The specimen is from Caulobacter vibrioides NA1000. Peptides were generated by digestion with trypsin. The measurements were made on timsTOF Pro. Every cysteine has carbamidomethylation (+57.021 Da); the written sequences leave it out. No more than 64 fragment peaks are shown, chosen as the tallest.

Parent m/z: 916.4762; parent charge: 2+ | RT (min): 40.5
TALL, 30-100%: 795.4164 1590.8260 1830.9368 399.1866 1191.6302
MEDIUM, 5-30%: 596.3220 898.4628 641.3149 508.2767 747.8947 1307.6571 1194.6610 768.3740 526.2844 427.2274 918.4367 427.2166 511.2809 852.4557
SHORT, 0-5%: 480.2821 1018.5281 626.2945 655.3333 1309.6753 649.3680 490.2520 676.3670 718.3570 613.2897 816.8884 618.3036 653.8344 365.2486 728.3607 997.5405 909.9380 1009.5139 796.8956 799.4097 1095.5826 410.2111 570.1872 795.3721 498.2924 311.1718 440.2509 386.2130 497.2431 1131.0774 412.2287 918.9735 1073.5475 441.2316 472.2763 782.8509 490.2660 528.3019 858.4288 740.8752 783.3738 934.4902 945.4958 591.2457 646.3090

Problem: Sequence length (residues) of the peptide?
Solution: A total of 17 residues.

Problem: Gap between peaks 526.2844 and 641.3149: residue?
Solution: They sit 115.0305 apart, and that matches aspartate (D) (residue mass 115.0269).

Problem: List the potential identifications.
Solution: ELPSVDPPVVSVSTSYR
Assignment confidence: 99%

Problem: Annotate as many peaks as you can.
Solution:
internal PSVD: 399.1866
b4: 427.2166
internal PPVVS: 480.2821
y9-H2O^2: 490.2660
a5: 498.2924
b5-H2O: 508.2767
b5: 526.2844
y11^2: 596.3220
y5: 613.2897
b6: 641.3149
y12^2: 653.8344
y15^2: 795.4164
y7: 799.4097
y8: 898.4628
b9: 934.4902
y9: 997.5405
y11: 1191.6302

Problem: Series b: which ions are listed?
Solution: b4, b5, b6 and b9.

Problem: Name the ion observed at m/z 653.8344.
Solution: Ion: y12^2. m/z: 653.8344. Corresponds to the last 12 residues (DPPVVSVSTSYR), charge 2+.

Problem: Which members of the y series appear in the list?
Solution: y5, y7, y8, y9, y11, y12 and y15.

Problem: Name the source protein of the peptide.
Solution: Cation/multidrug efflux pump, AcrB family (acrB3, A0A0H3C7I8), residues 35 to 51.